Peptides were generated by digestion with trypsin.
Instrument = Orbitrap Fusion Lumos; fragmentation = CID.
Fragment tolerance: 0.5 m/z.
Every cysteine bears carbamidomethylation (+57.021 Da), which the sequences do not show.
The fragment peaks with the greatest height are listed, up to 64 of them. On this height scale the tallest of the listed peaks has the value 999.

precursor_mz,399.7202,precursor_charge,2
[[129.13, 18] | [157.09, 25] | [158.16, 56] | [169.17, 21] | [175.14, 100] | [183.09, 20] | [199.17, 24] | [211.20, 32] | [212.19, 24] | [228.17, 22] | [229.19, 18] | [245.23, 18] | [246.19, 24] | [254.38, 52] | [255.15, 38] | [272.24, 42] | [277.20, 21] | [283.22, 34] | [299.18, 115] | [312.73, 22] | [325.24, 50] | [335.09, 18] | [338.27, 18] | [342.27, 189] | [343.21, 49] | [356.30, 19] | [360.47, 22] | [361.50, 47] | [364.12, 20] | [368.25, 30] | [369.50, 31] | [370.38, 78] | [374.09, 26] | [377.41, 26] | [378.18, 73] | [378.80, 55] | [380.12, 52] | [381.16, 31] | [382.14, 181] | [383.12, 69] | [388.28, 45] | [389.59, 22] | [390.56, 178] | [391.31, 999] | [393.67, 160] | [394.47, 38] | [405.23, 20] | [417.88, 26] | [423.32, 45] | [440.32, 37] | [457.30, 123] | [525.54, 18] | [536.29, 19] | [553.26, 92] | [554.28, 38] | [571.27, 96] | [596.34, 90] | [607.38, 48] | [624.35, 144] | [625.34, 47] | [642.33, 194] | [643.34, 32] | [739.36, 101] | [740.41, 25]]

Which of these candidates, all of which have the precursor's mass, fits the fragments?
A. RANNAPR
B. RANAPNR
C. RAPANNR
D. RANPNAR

The answer is D, RANPNAR.

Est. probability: 0.99
Fragment matches: y1 = 175.14, y2 = 246.19, y4 = 457.30, y5 = 571.27, y6 = 642.33, b3 = 342.27, b5 = 553.26, b6 = 624.35, y1-H2O = 157.09, y1-NH3 = 158.16, y4-NH3 = 440.32, b2-NH3 = 211.20, b3-NH3 = 325.24, b5-NH3 = 536.29, b6-NH3 = 607.38, a1 = 129.13, a6 = 596.34, precursor-H2O^2 = 390.56, y6 13C = 643.34